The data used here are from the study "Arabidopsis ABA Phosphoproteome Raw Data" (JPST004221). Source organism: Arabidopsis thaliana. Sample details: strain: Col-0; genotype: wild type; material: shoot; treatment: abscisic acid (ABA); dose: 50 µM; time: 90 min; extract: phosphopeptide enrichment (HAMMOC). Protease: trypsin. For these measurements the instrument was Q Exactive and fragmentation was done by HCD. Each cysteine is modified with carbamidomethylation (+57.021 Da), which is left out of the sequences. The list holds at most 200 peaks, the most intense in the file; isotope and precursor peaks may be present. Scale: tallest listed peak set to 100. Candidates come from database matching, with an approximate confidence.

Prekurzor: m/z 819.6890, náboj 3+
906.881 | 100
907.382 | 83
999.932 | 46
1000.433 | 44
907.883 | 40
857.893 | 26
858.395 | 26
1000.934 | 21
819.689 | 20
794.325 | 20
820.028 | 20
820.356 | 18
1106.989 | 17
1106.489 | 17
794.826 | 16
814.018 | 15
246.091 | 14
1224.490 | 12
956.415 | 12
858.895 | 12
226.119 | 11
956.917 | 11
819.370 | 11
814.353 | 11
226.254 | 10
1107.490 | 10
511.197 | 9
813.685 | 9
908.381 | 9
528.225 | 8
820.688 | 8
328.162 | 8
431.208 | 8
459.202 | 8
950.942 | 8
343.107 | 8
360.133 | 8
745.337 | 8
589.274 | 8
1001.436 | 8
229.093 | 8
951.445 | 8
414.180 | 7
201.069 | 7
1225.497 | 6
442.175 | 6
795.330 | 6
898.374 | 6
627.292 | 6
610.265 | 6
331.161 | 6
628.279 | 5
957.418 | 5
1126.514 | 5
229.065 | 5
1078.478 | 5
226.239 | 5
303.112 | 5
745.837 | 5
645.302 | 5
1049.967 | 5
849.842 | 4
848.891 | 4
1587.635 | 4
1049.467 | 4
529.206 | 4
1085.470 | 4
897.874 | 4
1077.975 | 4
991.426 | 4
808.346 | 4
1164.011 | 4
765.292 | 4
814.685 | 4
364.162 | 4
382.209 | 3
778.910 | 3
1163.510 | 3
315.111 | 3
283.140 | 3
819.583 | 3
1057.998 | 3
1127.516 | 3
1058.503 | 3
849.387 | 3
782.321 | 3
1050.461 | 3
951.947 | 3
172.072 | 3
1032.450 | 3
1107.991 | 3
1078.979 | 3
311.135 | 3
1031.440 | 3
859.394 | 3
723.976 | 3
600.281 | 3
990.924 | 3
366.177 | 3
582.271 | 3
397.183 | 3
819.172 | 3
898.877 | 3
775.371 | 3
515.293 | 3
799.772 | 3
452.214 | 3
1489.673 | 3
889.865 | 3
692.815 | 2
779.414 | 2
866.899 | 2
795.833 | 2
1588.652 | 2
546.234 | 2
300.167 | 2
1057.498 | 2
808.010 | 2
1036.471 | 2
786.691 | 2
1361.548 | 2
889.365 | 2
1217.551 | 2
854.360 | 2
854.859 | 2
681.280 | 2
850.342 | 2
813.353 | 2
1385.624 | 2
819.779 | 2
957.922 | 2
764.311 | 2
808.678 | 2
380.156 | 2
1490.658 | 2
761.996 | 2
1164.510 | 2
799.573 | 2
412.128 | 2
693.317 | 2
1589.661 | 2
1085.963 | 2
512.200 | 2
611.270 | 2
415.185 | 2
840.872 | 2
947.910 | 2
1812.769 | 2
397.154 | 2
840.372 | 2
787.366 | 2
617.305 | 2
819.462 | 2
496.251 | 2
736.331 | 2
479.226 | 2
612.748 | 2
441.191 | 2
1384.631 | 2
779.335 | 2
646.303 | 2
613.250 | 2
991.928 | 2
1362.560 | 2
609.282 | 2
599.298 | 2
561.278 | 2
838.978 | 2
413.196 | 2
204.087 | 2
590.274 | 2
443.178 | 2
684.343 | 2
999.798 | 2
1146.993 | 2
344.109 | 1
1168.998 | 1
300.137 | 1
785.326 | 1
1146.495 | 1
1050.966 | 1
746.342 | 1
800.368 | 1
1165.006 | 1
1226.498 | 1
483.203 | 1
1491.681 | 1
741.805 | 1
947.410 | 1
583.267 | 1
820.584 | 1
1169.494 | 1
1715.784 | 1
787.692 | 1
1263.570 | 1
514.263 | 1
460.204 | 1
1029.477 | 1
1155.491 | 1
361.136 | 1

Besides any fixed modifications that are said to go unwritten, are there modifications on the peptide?
The answer is yes: phosphorylation on S19.

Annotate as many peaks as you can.
331.16 y3, 782.32 y6, 1224.49 y10, 612.75 y10++, 1361.55 y11, 681.28 y11++, 1587.64 y13, 794.33 y13++, 1812.77 y15, 906.88 y15++, 956.42 y16++, 999.93 y17++, 1049.47 y18++, 1077.98 y19++, 1106.49 y20++, 1163.51 y21++, 246.09 b2, 303.11 b3, 360.13 b4, 459.20 b5, 546.23 b6, 645.30 b7, 684.34 y6-H3PO4, 764.31 y6-H2O, 765.29 y6-NH3, 1126.51 y10-H3PO4, 1263.57 y11-H3PO4, 1489.67 y13-H3PO4, 745.34 y13-H3PO4++, 785.33 y13-H2O++, 849.84 y14-NH3++, 857.89 y15-H3PO4++, 897.87 y15-H2O++, 898.37 y15-NH3++, 947.41 y16-H2O++, 947.91 y16-NH3++, 950.94 y17-H3PO4++, 990.92 y17-H2O++, 991.43 y17-NH3++, 1057.50 y20-H3PO4++, 229.07 b2-NH3, 343.11 b4-NH3, 441.19 b5-H2O, 442.18 b5-NH3, 528.23 b6-H2O, 529.21 b6-NH3, 627.29 b7-H2O, 628.28 b7-NH3, 431.21 a5, 617.31 a7, 813.69 precursor-H2O+++, 814.02 precursor-NH3+++, 819.69 precursor+++, 172.07 internal NG, 226.12 internal PQ, 229.09 internal NGG, 328.16 internal NGGV, 364.16 internal PEH, 443.18 internal PETD, 452.21 internal PQPE, 589.27 internal PQPEH, 344.11 b4-NH3 iso1, 361.14 b4 iso1, 460.20 b5 iso1, 590.27 internal PQPEH iso1, 613.25 y10++ iso1, 646.30 b7 iso1, 745.84 y13-H3PO4++ iso1, 746.34 y13-H3PO4++ iso2, 794.83 y13++ iso1, 795.33 y13++ iso2, 795.83 y13++ iso3, 814.35 precursor-NH3+++ iso1, 814.69 precursor-NH3+++ iso2, 820.03 precursor+++ iso1, 820.36 precursor+++ iso2, 820.69 precursor+++ iso3, 850.34 y14-NH3++ iso1, 858.40 y15-H3PO4++ iso1, 858.90 y15-H3PO4++ iso2, 859.39 y15-H3PO4++ iso3, 898.88 y15-NH3++ iso1, 907.38 y15++ iso1, 907.88 y15++ iso2, 908.38 y15++ iso3, 951.45 y17-H3PO4++ iso1, 951.95 y17-H3PO4++ iso2, 956.92 y16++ iso1, 957.42 y16++ iso2, 957.92 y16++ iso3, 991.93 y17-NH3++ iso1, 1000.43 y17++ iso1, 1000.93 y17++ iso2, 1001.44 y17++ iso3, 1049.97 y18++ iso1, 1050.46 y18++ iso2, 1050.97 y18++ iso3, 1058.00 y20-H3PO4++ iso1, 1058.50 y20-H3PO4++ iso2, 1078.48 y19++ iso1, 1078.98 y19++ iso2, 1106.99 y20++ iso1, 1107.49 y20++ iso2, 1107.99 y20++ iso3, 1127.52 y10-H3PO4 iso1, 1164.01 y21++ iso1, 1164.51 y21++ iso2, 1165.01 y21++ iso3, 1225.50 y10 iso1, 1226.50 y10 iso2, 1362.56 y11 iso1, 1588.65 y13 iso1, 1589.66 y13 iso2

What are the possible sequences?
MNGGVSVPQPEHPETDQRS(ph)PQS
Assignment confidence: 99%

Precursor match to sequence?
The calculated m/z equals 819.6882; accordingly, the error equals +1.0 ppm.

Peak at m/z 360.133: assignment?
Identity of m/z 360.133: b4 - the first 4 residues (MNGG), charge 1+.